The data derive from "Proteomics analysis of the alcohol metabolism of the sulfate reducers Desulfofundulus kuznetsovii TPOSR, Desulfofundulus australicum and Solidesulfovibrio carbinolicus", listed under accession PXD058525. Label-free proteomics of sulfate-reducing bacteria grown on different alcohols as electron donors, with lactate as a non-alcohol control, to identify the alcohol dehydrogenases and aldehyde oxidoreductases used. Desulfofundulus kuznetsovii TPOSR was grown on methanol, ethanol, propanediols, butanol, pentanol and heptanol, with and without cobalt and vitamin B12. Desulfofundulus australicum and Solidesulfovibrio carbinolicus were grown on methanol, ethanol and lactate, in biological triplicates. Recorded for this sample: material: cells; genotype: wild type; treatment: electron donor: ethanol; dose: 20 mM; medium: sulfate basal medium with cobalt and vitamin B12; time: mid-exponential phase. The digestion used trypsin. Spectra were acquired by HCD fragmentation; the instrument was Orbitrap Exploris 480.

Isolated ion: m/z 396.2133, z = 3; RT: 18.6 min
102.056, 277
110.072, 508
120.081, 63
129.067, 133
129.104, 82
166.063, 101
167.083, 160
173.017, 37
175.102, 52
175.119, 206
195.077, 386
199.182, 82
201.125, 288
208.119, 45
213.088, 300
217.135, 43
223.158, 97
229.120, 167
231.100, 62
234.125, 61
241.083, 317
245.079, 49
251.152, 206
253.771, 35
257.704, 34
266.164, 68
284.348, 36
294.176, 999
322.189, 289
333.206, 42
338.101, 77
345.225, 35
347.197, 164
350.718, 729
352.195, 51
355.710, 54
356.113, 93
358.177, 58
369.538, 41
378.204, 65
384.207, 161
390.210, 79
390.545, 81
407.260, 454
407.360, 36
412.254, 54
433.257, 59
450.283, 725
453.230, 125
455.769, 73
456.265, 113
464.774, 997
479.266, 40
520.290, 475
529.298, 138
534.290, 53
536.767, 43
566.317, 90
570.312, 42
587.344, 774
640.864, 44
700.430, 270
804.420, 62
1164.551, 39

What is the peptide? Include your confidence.
EEDLLHKFR
Estimated probability: 99%

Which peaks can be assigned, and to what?
102.056 a1, 110.072 immonium H, 120.081 immonium F, 175.119 y1, 201.125 int. DL-CO, 217.135 y3-NH3²⁺, 223.158 int. LH-CO, 229.120 int. DL, 231.100 a2, 241.083 b2-H2O, 245.079 int. ED, 251.152 int. LH, 266.164 int. HK, 294.176 y4²⁺, 322.189 y2, 350.718 y5²⁺, 356.113 b3-H2O, 390.210 precursor-H2O³⁺, 390.545 precursor-H2O³⁺ 13C, 407.260 y6²⁺, 433.257 y3-NH3, 450.283 y3, 455.769 y7-H2O²⁺, 456.265 y7-NH3²⁺, 464.774 y7²⁺, 479.266 int. DLLH, 520.290 y8-H2O²⁺, 529.298 y8²⁺, 570.312 y4-NH3, 587.344 y4, 700.430 y5